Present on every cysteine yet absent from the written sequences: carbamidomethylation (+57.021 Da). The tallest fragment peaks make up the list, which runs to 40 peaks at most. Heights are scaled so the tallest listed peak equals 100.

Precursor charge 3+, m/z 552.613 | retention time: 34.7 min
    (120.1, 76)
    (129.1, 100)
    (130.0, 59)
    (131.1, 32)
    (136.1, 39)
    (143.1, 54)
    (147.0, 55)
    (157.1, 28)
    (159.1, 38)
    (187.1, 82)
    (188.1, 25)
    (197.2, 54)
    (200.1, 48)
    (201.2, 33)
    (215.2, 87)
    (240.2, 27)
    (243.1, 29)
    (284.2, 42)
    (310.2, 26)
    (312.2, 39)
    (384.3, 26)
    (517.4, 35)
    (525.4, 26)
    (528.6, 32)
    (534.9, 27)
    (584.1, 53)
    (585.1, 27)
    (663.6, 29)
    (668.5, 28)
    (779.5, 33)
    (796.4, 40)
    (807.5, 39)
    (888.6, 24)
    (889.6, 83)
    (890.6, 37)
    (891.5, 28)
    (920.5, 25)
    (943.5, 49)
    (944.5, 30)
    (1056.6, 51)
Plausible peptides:
  ELSAAQLSENTLDHK (prob. 99%)
Share of listed intensity explained: 32%; Bonds covered: 6 of 14; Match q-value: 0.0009; Protein match: Potassium channel domain-containing protein (A0A913YRU6); Residues: 61-75; Species: Exaiptasia diaphana; Observed mass: 1654.817 Da; Residues whose order the peaks leave open: E1-L2, A4-Q6, S8-D13
Marked peaks:
y(1)-H2O 129.1
y(1) 147.0
a(2) 215.2
b(2) 243.1
y(2) 284.2
b(3)-H2O 312.2
y(9)^2 528.6
y(12)^2 663.6
y(8) 943.5
y(8) M+1 944.5
y(9) 1056.6

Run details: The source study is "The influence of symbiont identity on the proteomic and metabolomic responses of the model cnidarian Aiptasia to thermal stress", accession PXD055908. In terms of species, the sample is from Exaiptasia diaphana. The digesting enzyme was trypsin. The instrument in this experiment was Orbitrap Fusion Lumos; ions were fragmented by HCD. Low-resolution MS/MS; allow 0.5 m/z on fragment masses.